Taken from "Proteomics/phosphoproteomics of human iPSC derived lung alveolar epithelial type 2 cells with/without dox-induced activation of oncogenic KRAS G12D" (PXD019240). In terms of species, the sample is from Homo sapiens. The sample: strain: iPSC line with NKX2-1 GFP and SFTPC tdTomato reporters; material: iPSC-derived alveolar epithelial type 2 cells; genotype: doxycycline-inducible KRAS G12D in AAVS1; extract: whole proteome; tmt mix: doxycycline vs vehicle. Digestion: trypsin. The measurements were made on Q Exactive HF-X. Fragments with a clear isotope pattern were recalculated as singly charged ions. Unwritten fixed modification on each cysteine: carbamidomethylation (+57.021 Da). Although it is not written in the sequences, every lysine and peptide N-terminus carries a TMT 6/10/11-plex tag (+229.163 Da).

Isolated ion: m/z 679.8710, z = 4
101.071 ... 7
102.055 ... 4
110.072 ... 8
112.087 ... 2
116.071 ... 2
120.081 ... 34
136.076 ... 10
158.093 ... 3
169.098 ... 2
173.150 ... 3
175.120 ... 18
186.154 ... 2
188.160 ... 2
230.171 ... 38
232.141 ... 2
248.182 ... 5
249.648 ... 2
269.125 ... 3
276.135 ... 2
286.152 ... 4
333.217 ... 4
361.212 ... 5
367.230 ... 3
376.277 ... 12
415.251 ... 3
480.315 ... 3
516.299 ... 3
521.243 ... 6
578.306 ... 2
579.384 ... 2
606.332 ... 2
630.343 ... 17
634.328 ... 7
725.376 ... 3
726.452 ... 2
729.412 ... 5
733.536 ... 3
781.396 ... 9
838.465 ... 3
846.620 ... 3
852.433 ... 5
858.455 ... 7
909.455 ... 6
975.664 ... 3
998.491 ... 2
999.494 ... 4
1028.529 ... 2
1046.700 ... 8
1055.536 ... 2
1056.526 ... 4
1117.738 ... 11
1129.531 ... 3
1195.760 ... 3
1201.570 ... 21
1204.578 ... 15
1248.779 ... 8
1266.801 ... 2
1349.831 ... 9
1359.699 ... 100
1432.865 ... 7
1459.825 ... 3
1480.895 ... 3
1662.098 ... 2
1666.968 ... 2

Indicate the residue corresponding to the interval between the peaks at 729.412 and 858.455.
Gap: 129.043 | Match: glutamate (E) | Residue mass: 129.043

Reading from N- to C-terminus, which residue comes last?
Lysine (K)

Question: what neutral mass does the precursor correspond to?
By the relation M = (m/z − 1.00728) × 4, M is 2715.455 Da.

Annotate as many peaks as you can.
ion	m/z
y(1) +K	376.277
y(2) +K	733.536
y(3) +I	846.620
y(4) +E	975.664
y(5) +A	1046.700
y(6) +A	1117.738
y(7) +M	1248.779
y(8) +T	1349.831
b(2) +NA	415.251
b(3) +T	516.299
b(4) +N	630.343
b(5) +V	729.412
b(6) +E	858.455
y(9)-CH4SO	1432.865
y(11)-CH4SO	1666.968
b(8)-H2O	1055.536
b(8)-NH3	1056.526
imm(Q)	101.071
imm(E)	102.055
imm(F)	120.081
cleaved tag	230.171

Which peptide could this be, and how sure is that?
#1 NATNVEQSFM(+15.99)TMAAEIKK (very high, 98%)

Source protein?
Ras-related protein Rab-1A (RAB1A, P62820), residues 157 to 174.

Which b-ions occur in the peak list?
b2, b3, b4, b5 and b6.

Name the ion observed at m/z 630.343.
The identity of the m/z 630.343 peak is b(4): the first 4 residues (NATN), charge 1+.